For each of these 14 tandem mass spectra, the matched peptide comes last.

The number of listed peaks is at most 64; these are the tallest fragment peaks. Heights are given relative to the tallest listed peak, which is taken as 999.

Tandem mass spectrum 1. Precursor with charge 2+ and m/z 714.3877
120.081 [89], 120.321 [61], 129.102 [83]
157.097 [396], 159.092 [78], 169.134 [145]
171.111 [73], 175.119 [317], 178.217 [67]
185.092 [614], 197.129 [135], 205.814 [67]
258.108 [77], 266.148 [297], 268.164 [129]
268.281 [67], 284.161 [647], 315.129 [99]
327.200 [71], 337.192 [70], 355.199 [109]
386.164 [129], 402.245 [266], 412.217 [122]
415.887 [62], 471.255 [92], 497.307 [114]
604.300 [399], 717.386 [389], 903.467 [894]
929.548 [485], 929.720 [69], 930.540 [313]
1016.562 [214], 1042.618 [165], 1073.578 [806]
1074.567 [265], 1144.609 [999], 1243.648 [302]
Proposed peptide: SPVAGLWLSDQVR
Confidence: 99%
Modified residues: none | Theoretical neutral mass: 1426.7569 Da | Precursor error: +2.8 ppm | Intensity explained: 73% | Bonds covered: 9 of 12 | Measured neutral mass: 1426.761 Da | Residues whose order the peaks leave open: S1-P2, S9-D10, Q11-V12
Annotated peaks: 175.119 = y1; 402.245 = y3; 604.300 = y5; 717.386 = y6; 903.467 = y7; 1016.562 = y8; 1073.578 = y9; 1144.609 = y10; 185.092 = b2; 284.161 = b3; 355.199 = b4; 412.217 = b5; 266.148 = b3-18; 337.192 = b4-18; 157.097 = a2; 327.200 = a4; 169.134 = internal PV-28; 171.111 = internal VA; 197.129 = internal PV; 268.164 = internal PVA; 159.092 = Imm-W

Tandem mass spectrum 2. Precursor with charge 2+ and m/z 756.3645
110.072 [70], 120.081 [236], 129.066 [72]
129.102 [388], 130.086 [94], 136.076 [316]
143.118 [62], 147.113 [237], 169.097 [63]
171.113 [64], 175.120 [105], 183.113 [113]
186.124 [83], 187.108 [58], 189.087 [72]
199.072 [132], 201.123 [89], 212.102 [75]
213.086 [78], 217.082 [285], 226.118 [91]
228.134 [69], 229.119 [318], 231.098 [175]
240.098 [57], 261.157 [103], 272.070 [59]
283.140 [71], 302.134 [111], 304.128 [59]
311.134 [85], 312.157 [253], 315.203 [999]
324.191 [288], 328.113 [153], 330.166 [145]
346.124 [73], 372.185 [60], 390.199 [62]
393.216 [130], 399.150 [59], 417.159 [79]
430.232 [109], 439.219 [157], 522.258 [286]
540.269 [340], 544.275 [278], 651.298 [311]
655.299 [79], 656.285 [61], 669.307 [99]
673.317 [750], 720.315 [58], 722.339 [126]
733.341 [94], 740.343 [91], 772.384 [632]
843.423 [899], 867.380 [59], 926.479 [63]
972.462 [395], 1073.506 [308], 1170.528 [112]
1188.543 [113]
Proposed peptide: (pyro)-QVLDTEAVENDPAK
Confidence: 99%
Modified residues: cyclisation to pyroglutamate on the N-terminus | Theoretical neutral mass: 1510.7151 Da | Precursor error: -0.4 ppm | Intensity explained: 81% | Bonds covered: 10 of 13 | Measured neutral mass: 1510.714 Da | Residues whose order the peaks leave open: Q1-L3, P12-A13
Annotated peaks: 147.113 = y1; 315.203 = y3; 430.232 = y4; 544.275 = y5; 673.317 = y6; 772.384 = y7; 843.423 = y8; 972.462 = y9; 1073.506 = y10; 1188.543 = y11; 324.191 = b3; 439.219 = b4; 540.269 = b5; 669.307 = b6; 740.343 = b7; 129.102 = y1-18; 130.086 = y1-17; 201.123 = y2-17; 655.299 = y6-18; 656.285 = y6-17; 1170.528 = y11-18; 522.258 = b5-18; 651.298 = b6-18; 722.339 = b7-18; 183.113 = a2; 143.118 = internal AV-28; 169.097 = internal PA; 171.113 = internal AV; 189.087 = internal DT-28; 199.072 = internal DT-18; 213.086 = internal DP; 217.082 = internal DT; 229.119 = internal LD; 231.098 = internal TE; 302.134 = internal TEA; 312.157 = internal LDT-18; 328.113 = internal DTE-18; 330.166 = internal LDT; 346.124 = internal DTE; 417.159 = internal DTEA

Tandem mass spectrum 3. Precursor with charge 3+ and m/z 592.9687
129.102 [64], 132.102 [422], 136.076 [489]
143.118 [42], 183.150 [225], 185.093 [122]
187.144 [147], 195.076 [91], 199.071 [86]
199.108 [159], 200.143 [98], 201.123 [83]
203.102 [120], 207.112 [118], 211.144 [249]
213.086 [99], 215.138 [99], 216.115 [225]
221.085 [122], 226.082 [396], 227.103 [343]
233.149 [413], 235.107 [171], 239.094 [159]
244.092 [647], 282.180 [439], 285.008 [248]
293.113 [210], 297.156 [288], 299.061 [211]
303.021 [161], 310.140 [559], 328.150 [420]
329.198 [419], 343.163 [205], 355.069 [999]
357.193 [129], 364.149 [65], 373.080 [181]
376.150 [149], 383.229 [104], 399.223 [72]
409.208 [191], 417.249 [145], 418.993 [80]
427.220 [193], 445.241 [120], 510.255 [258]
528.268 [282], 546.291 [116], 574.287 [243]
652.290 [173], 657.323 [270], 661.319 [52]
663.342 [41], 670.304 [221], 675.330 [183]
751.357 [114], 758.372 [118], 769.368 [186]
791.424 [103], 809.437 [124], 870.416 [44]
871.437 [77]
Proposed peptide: ENVPETVTPLAYETTI
Confidence: 90%
Modified residues: none | Theoretical neutral mass: 1775.8829 Da | Precursor error: +0.8 ppm | Intensity explained: 46% | Bonds covered: 7 of 15 | Measured neutral mass: 1775.884 Da | Residues whose order the peaks leave open: E1-N2, P4-T6, P9-T14
Annotated peaks: 132.102 = y1; 233.149 = y2; 244.092 = b2; 343.163 = b3; 670.304 = b6; 769.368 = b7; 870.416 = b8; 215.138 = y2-18; 226.082 = b2-18; 652.290 = b6-18; 751.357 = b7-18; 282.180 = internal PLA; 310.140 = internal PET-18; 328.150 = internal PET; 364.149 = internal AYE; 383.229 = internal TPLA; 399.223 = internal TVTP; 427.220 = internal VPET; 445.241 = internal PLAY; 528.268 = internal PETVT; 574.287 = internal PLAYE; 675.330 = internal PLAYET; 136.076 = Imm-Y

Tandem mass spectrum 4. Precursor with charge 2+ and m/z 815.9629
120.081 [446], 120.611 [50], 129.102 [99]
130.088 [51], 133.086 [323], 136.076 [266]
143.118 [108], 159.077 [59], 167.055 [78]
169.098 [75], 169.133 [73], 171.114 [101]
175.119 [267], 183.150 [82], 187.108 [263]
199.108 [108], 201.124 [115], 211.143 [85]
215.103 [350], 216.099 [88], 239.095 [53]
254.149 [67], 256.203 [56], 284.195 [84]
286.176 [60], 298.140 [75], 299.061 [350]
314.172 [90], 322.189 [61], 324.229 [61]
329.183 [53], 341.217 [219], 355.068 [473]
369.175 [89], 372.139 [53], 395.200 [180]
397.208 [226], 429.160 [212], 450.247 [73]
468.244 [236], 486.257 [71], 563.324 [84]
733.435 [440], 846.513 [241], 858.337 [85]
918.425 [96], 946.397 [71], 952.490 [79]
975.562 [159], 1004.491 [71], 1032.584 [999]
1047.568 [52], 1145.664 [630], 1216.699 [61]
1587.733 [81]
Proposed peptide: DVVTALGELGLLQFR
Confidence: 99%
Modified residues: none | Theoretical neutral mass: 1629.9090 Da | Precursor error: +1.4 ppm | Intensity explained: 57% | Bonds covered: 12 of 14 | Measured neutral mass: 1629.911 Da | Residues whose order the peaks leave open: D1-V2, G10-L11
Annotated peaks: 175.119 = y1; 322.189 = y2; 450.247 = y3; 563.324 = y4; 733.435 = y6; 846.513 = y7; 975.562 = y8; 1032.584 = y9; 1145.664 = y10; 1216.699 = y11; 215.103 = b2; 314.172 = b3; 486.257 = b5; 397.208 = b4-18; 468.244 = b5-18; 187.108 = a2; 286.176 = a3; 143.118 = internal LG-28; 171.114 = internal LG; 201.124 = internal VT; 284.195 = internal LGL; 120.081 = Imm-F

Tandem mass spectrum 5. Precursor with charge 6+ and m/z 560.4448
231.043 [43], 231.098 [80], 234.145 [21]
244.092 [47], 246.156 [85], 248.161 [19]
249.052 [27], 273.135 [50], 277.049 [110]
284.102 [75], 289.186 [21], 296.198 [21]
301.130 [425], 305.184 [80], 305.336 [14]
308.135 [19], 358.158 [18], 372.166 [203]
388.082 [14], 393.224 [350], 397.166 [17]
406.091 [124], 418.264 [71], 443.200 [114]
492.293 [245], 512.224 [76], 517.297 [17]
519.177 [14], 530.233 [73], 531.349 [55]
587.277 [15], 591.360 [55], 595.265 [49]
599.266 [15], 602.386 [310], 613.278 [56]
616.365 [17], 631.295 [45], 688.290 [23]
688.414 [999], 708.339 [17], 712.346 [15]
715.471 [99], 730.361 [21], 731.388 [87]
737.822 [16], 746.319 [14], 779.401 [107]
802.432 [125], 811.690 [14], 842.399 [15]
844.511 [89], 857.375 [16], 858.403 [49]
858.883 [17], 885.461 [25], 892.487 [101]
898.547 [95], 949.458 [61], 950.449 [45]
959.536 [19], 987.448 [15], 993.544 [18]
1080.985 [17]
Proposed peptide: YHAASTDGAIKTEEEYAAHNYHPLPVVFAR
Confidence: 90%
Modified residues: none | Theoretical neutral mass: 3356.6214 Da | Precursor error: +1.1 ppm | Intensity explained: 58% | Bonds covered: 13 of 29 | Measured neutral mass: 3356.625 Da | Residues whose order the peaks leave open: Y1-H2, T6-D7, G8-I10, K11-A17, A18-H22, P23-L24, A29-R30
Annotated peaks: 246.156 = y2; 393.224 = y3; 492.293 = y4; 591.360 = y5; 688.414 = y6; 898.547 = y8; 301.130 = b2; 372.166 = b3; 443.200 = b4; 530.233 = b5; 746.319 = b7; 987.448 = b10; 613.278 = b17^3+; 512.224 = b5-18; 273.135 = a2; 231.098 = internal TE; 244.092 = internal DGA; 296.198 = internal PVV

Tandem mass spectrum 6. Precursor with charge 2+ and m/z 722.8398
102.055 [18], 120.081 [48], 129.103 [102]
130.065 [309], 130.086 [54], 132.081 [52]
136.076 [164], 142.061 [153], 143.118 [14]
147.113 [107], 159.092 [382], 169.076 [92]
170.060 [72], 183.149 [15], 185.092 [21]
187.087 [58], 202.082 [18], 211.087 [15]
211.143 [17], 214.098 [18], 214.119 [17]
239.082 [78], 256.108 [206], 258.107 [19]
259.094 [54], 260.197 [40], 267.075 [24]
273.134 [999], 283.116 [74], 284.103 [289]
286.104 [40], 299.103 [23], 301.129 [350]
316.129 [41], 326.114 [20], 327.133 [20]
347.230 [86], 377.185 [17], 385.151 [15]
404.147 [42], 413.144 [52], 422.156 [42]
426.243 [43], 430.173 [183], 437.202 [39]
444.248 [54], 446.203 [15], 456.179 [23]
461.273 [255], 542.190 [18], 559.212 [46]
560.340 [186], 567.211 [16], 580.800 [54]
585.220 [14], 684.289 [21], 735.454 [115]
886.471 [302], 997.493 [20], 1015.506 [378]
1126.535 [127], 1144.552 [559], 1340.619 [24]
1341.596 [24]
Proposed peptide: NWEEYYVNSIK
Confidence: 99%
Modified residues: none | Theoretical neutral mass: 1443.6670 Da | Precursor error: -1.4 ppm | Intensity explained: 75% | Bonds covered: 8 of 10 | Measured neutral mass: 1443.665 Da | Residues whose order the peaks leave open: N1-W2
Annotated peaks: 147.113 = y1; 260.197 = y2; 347.230 = y3; 461.273 = y4; 560.340 = y5; 886.471 = y7; 1015.506 = y8; 1144.552 = y9; 301.129 = b2; 430.173 = b3; 559.212 = b4; 129.103 = y1-18; 130.086 = y1-17; 444.248 = y4-17; 997.493 = y8-18; 1126.535 = y9-18; 283.116 = b2-18; 284.103 = b2-17; 413.144 = b3-17; 542.190 = b4-17; 273.134 = a2; 202.082 = internal NS; 214.119 = internal VN; 259.094 = internal EE; 316.129 = internal WE; 327.133 = internal YY; 404.147 = internal EEY-18; 422.156 = internal EEY; 456.179 = internal EYY; 585.220 = internal EEYY; 102.055 = Imm-E; 136.076 = Imm-Y; 159.092 = Imm-W

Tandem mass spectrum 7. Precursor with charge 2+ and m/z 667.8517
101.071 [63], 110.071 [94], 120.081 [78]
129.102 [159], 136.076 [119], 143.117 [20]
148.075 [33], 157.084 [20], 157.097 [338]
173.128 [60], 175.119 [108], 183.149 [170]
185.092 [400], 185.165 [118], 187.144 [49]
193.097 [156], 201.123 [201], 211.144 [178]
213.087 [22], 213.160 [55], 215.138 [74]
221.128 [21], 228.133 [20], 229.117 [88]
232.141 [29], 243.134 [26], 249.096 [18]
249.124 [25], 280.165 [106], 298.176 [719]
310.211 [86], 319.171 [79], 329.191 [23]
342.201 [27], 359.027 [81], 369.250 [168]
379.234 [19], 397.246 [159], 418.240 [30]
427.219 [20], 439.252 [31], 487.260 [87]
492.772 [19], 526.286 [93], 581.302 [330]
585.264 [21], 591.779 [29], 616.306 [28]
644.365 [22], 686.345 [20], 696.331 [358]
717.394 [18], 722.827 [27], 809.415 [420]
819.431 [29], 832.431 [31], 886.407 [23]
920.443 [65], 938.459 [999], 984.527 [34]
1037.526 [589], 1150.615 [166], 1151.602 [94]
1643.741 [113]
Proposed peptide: SPLVEIDYVSGR
Confidence: 99%
Modified residues: none | Theoretical neutral mass: 1333.6878 Da | Precursor error: +0.8 ppm | Intensity explained: 80% | Bonds covered: 10 of 11 | Measured neutral mass: 1333.689 Da | Residues whose order the peaks leave open: S1-P2
Annotated peaks: 175.119 = y1; 232.141 = y2; 319.171 = y3; 418.240 = y4; 581.302 = y5; 696.331 = y6; 809.415 = y7; 938.459 = y8; 1037.526 = y9; 1150.615 = y10; 185.092 = b2; 298.176 = b3; 397.246 = b4; 526.286 = b5; 920.443 = y8-18; 280.165 = b3-18; 379.234 = b4-18; 157.097 = a2; 369.250 = a4; 183.149 = internal PL-28; 185.165 = internal LV-28; 201.123 = internal VE-28; 211.144 = internal PL; 213.160 = internal LV; 215.138 = internal EI-28; 229.117 = internal VE; 243.134 = internal EI; 310.211 = internal PLV; 342.201 = internal LVE; 439.252 = internal PLVE; 136.076 = Imm-Y

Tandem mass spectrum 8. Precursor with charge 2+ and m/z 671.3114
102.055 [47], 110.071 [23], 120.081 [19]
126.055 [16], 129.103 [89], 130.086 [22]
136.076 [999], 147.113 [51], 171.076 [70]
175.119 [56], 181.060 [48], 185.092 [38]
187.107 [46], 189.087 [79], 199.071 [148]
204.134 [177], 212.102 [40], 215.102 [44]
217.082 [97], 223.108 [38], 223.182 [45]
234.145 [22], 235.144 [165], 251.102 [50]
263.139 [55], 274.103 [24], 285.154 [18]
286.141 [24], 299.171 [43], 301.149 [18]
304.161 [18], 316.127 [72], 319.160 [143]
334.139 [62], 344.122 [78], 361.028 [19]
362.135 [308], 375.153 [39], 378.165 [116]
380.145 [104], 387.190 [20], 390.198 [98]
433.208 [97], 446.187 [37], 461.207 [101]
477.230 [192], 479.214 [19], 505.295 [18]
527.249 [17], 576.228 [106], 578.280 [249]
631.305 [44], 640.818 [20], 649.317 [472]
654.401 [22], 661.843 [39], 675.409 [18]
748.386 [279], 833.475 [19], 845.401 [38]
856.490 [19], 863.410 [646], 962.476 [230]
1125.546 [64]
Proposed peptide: ESYVDVATSADGK
Confidence: 99%
Modified residues: none | Theoretical neutral mass: 1340.6096 Da | Precursor error: -1.0 ppm | Intensity explained: 85% | Bonds covered: 11 of 12 | Measured neutral mass: 1340.608 Da | Residues whose order the peaks leave open: E1-S2
Annotated peaks: 147.113 = y1; 204.134 = y2; 319.160 = y3; 390.198 = y4; 477.230 = y5; 578.280 = y6; 649.317 = y7; 748.386 = y8; 863.410 = y9; 962.476 = y10; 1125.546 = y11; 217.082 = b2; 380.145 = b3; 479.214 = b4; 129.103 = y1-18; 130.086 = y1-17; 187.107 = y2-17; 301.149 = y3-18; 631.305 = y7-18; 845.401 = y9-18; 199.071 = b2-18; 362.135 = b3-18; 461.207 = b4-18; 576.228 = b5-18; 102.055 = a1; 189.087 = a2; 215.102 = internal VD; 223.108 = internal SY-28; 235.144 = internal YV-28; 251.102 = internal SY; 263.139 = internal YV; 274.103 = internal SAD; 286.141 = internal DVA; 375.153 = internal TSAD; 378.165 = internal YVD; 387.190 = internal DVAT; 136.076 = Imm-Y

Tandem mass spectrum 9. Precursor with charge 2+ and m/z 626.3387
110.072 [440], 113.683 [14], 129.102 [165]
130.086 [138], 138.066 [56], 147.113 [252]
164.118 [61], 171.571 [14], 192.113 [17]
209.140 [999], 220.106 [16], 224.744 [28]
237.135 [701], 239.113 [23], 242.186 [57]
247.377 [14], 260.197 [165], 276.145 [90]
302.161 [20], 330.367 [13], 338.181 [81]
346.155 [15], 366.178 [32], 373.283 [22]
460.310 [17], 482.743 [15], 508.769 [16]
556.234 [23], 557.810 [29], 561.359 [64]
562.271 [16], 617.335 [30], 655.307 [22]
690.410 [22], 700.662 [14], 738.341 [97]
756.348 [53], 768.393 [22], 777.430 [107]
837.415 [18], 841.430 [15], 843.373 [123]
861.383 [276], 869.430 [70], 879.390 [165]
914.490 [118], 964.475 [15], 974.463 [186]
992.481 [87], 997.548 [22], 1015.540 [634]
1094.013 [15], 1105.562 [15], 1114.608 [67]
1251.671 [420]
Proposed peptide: HVTHSETSLIK
Confidence: 99%
Modified residues: none | Theoretical neutral mass: 1250.6619 Da | Precursor error: +0.8 ppm | Intensity explained: 85% | Bonds covered: 10 of 10 | Measured neutral mass: 1250.663 Da | Residues whose order the peaks leave open: none
Annotated peaks: 147.113 = y1; 260.197 = y2; 373.283 = y3; 460.310 = y4; 561.359 = y5; 690.410 = y6; 777.430 = y7; 914.490 = y8; 1015.540 = y9; 1114.608 = y10; 557.810 = y10^2+; 237.135 = b2; 338.181 = b3; 562.271 = b5; 346.155 = b6^2+; 879.390 = b8; 992.481 = b9; 1105.562 = b10; 129.102 = y1-18; 130.086 = y1-17; 242.186 = y2-18; 861.383 = b8-18; 974.463 = b9-18; 209.140 = a2; 617.335 = precursor-18^2+; 1251.671 = precursor; 239.113 = internal TH; 110.072 = Imm-H

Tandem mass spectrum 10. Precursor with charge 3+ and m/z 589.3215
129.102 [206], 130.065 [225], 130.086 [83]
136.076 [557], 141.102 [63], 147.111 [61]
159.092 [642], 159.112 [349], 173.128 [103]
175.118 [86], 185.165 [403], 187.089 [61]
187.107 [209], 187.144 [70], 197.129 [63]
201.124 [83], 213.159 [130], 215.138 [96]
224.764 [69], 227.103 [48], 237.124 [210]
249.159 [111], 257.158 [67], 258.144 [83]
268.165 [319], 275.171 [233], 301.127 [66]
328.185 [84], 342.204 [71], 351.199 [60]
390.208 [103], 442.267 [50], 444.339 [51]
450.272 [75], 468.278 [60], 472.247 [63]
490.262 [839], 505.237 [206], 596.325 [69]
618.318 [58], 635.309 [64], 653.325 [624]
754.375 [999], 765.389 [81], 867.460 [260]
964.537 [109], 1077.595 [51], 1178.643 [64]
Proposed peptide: VSVLSLGGWLTYGGTQK
Confidence: 90%
Modified residues: none | Theoretical neutral mass: 1764.9410 Da | Precursor error: +0.9 ppm | Intensity explained: 79% | Bonds covered: 7 of 16 | Measured neutral mass: 1764.943 Da | Residues whose order the peaks leave open: V1-S2, V3-W9, G13-T15
Annotated peaks: 147.111 = y1; 275.171 = y2; 490.262 = y5; 653.325 = y6; 754.375 = y7; 867.460 = y8; 187.107 = b2; 129.102 = y1-18; 130.086 = y1-17; 257.158 = y2-18; 258.144 = y2-17; 472.247 = y5-18; 237.124 = y5-17^2+; 635.309 = y6-18; 268.165 = b3-18; 468.278 = b5-18; 159.112 = a2; 173.128 = internal LS-28; 185.165 = internal VL-28; 187.144 = internal LT-28; 197.129 = internal LT-18; 201.124 = internal LS; 213.159 = internal VL; 215.138 = internal LT; 301.127 = internal GGW; 136.076 = Imm-Y; 159.092 = Imm-W

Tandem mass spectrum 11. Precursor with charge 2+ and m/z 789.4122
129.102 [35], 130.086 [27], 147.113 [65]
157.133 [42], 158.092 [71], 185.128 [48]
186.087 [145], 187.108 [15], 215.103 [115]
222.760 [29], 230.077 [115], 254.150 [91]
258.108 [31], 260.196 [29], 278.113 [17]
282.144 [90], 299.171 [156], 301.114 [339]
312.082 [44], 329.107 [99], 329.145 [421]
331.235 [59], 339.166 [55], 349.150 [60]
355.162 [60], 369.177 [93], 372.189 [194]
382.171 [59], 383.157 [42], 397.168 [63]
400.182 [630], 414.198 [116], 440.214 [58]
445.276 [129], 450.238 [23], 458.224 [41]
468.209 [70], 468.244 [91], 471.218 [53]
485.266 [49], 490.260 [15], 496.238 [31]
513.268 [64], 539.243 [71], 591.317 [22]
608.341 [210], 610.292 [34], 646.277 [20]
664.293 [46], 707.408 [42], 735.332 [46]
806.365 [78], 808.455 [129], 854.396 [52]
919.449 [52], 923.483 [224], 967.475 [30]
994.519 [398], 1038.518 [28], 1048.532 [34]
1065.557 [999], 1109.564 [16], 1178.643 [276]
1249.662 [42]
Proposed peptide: VDNAIAADTVYNAIK
Confidence: 99%
Modified residues: none | Theoretical neutral mass: 1576.8097 Da | Precursor error: +0.1 ppm | Intensity explained: 79% | Bonds covered: 13 of 14 | Measured neutral mass: 1576.810 Da | Residues whose order the peaks leave open: V1-D2
Annotated peaks: 147.113 = y1; 260.196 = y2; 331.235 = y3; 445.276 = y4; 608.341 = y5; 707.408 = y6; 808.455 = y7; 923.483 = y8; 994.519 = y9; 1065.557 = y10; 1178.643 = y11; 215.103 = b2; 329.145 = b3; 400.182 = b4; 513.268 = b5; 129.102 = y1-18; 130.086 = y1-17; 591.317 = y5-17; 1048.532 = y10-17; 382.171 = b4-18; 383.157 = b4-17; 496.238 = b5-17; 854.396 = b9-17; 187.108 = a2; 372.189 = a4; 157.133 = internal AI-28; 158.092 = internal NA-28; 185.128 = internal AI; 186.087 = internal NA; 230.077 = internal DN; 258.108 = internal AAD; 278.113 = internal YN; 299.171 = internal NAI; 301.114 = internal DNA; 349.150 = internal YNA; 414.198 = internal DNAI

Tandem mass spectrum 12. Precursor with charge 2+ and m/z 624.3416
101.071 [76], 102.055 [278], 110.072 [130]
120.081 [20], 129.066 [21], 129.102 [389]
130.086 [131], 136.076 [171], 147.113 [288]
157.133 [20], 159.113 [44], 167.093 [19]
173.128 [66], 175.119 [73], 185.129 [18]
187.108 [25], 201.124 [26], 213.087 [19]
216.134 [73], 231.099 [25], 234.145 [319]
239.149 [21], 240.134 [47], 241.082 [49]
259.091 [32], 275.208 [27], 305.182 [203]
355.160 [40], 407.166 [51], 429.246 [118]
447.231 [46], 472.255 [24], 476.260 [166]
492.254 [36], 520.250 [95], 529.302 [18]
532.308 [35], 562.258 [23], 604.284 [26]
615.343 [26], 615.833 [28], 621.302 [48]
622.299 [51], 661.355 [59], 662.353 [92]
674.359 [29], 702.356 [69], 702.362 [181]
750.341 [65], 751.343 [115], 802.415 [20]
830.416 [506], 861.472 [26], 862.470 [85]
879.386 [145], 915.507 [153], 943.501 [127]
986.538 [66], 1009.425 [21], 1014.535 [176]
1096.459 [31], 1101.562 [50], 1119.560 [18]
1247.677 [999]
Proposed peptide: RAFTPEQIASK
Confidence: 99%
Modified residues: none | Theoretical neutral mass: 1246.6670 Da | Precursor error: +1.3 ppm | Intensity explained: 66% | Bonds covered: 6 of 10 | Measured neutral mass: 1246.669 Da | Residues whose order the peaks leave open: R1-T4, P5-E6
Annotated peaks: 147.113 = y1; 234.145 = y2; 305.182 = y3; 476.260 = b4; 702.356 = b6; 830.416 = b7; 943.501 = b8; 472.255 = b8^2+; 1014.535 = b9; 1101.562 = b10; 129.102 = y1-18; 130.086 = y1-17; 216.134 = y2-18; 529.302 = y5-17; 674.359 = a6; 802.415 = a7; 915.507 = a8; 986.538 = a9; 615.833 = precursor-17^2+; 1247.677 = precursor; 355.160 = internal PEQ; 101.071 = Imm-Q; 102.055 = Imm-E; 120.081 = Imm-F

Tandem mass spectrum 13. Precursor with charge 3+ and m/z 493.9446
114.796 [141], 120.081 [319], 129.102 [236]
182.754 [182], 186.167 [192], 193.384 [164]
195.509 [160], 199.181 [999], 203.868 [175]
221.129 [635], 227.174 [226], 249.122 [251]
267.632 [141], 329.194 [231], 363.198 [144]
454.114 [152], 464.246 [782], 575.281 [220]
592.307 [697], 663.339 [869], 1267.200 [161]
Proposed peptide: LLTFASLAAQTTSR
Confidence: 90%
Modified residues: none | Theoretical neutral mass: 1478.8093 Da | Precursor error: +1.8 ppm | Intensity explained: 73% | Bonds covered: 5 of 13 | Measured neutral mass: 1478.812 Da | Residues whose order the peaks leave open: T3-A8, T12-R14
Annotated peaks: 363.198 = y3; 464.246 = y4; 592.307 = y5; 663.339 = y6; 227.174 = b2; 575.281 = y5-17; 199.181 = a2; 221.129 = internal TF-28; 249.122 = internal TF; 120.081 = Imm-F

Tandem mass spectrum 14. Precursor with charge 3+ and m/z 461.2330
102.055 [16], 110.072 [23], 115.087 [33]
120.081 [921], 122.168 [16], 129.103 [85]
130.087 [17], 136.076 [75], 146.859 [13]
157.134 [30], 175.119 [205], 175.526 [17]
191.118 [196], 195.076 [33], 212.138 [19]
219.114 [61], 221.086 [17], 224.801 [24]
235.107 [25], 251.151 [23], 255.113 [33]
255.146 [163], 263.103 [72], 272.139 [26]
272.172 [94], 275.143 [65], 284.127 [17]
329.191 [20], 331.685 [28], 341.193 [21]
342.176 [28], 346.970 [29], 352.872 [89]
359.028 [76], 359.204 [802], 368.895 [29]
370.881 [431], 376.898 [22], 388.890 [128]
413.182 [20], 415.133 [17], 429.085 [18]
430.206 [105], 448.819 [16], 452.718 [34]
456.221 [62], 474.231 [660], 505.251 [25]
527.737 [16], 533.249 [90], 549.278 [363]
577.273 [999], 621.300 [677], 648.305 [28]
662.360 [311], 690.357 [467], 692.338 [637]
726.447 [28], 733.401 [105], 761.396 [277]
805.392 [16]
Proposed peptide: DRGTFIAFDSPR
Confidence: 99%
Modified residues: none | Theoretical neutral mass: 1380.6786 Da | Precursor error: -1.0 ppm | Intensity explained: 81% | Bonds covered: 9 of 11 | Measured neutral mass: 1380.677 Da | Residues whose order the peaks leave open: D1-R2, G3-T4
Annotated peaks: 175.119 = y1; 272.172 = y2; 359.204 = y3; 474.231 = y4; 621.300 = y5; 692.338 = y6; 272.139 = b2; 430.206 = b4; 577.273 = b5; 690.357 = b6; 761.396 = b7; 255.146 = y2-17; 341.193 = y3-18; 342.176 = y3-17; 456.221 = y4-18; 413.182 = b4-17; 549.278 = a5; 662.360 = a6; 733.401 = a7; 191.118 = internal AF-28; 219.114 = internal AF; 235.107 = internal FD-28; 263.103 = internal FD; 120.081 = Imm-F

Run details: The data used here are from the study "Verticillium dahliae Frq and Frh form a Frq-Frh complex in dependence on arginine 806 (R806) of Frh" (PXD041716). The sample comes from Verticillium dahliae JR2. The study tests whether the clock proteins Frq and Frh of the plant pathogenic fungus Verticillium dahliae form a complex, and whether this depends on arginine 806 of Frh. GFP pull-downs from strains expressing Frh-GFP or Frh(R806H)-GFP were compared with a wild-type control carrying free GFP, in three biological replicates. Proteins were digested with trypsin. Mass spectrometer: Q Exactive HF. Processing: isotope clusters collapsed and converted to charge 1; other peaks left as measured.